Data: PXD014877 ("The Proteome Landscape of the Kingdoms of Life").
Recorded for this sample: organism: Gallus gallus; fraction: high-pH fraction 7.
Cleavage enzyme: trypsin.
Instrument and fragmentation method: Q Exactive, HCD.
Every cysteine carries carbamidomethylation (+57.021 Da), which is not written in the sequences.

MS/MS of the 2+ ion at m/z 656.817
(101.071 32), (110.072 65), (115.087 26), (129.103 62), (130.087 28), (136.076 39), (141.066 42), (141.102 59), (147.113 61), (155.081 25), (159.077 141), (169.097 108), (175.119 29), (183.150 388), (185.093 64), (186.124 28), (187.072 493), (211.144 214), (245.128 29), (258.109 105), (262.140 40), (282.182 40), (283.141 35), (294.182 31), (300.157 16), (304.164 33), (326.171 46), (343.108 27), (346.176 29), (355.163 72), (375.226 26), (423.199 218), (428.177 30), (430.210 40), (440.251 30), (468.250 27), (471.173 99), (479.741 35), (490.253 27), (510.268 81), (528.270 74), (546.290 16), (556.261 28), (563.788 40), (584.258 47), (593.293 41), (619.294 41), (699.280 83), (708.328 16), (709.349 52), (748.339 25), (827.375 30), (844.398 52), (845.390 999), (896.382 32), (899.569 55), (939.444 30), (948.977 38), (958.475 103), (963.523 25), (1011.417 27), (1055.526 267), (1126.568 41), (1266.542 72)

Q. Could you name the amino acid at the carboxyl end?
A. Lysine [K].

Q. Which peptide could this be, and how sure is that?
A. GEAPLPEEDIN[+0.9840]K
Assignment confidence: confident

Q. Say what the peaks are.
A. 129.103 -> y1-H2O | 130.087 -> y1-NH3 | 141.102 -> AP-CO internal | 147.113 -> y1 | 159.077 -> a2 | 169.097 -> AP internal | 183.150 -> PL-CO internal | 187.072 -> b2 | 211.144 -> PL internal | 258.109 -> b3 | 262.140 -> y2 | 282.182 -> APL internal | 355.163 -> b4 | 375.226 -> y3 | 423.199 -> y7²⁺ | 440.251 -> a5 | 468.250 -> b5 | 471.173 -> PEED internal | 479.741 -> y8²⁺ | 490.253 -> y4 | 528.270 -> y9²⁺ | 563.788 -> y10²⁺ | 584.258 -> PEEDI internal | 619.294 -> y5 | 748.339 -> y6 | 827.375 -> y7-H2O | 845.390 -> y7 | 958.475 -> y8 | 1055.526 -> y9 | 1126.568 -> y10

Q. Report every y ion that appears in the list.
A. y1, y2, y3, y4, y5, y6, y7, y8, y9 and y10.